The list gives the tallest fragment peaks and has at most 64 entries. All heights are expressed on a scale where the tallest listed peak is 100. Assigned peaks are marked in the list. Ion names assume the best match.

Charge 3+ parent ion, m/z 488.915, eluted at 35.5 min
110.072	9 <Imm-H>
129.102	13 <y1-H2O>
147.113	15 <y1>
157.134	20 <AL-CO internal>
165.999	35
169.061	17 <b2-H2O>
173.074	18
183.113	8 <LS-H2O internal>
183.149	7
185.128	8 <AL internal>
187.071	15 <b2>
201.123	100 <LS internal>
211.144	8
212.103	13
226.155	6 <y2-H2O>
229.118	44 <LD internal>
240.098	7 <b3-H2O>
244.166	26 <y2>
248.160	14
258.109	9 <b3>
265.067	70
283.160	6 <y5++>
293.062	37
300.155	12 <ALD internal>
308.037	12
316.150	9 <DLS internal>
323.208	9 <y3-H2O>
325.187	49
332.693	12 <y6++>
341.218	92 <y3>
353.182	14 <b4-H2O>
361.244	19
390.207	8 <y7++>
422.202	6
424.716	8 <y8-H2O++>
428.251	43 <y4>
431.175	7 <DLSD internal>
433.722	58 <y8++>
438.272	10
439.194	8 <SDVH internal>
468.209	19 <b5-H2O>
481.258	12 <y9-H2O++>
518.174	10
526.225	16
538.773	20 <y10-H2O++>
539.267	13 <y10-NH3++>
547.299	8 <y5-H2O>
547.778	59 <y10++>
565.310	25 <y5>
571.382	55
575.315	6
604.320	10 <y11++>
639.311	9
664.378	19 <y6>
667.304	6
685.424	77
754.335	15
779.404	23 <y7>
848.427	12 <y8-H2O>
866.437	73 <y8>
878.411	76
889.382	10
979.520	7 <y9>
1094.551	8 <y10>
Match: EGALDLSDVHSPPK
Posterior probability: 99%
Alternative assignments: nothing close
Calculated mass: 1463.7256 Da; Bonds covered: 12 of 13

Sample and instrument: Sample organism: Homo sapiens. The spectra were recorded with HCD fragmentation.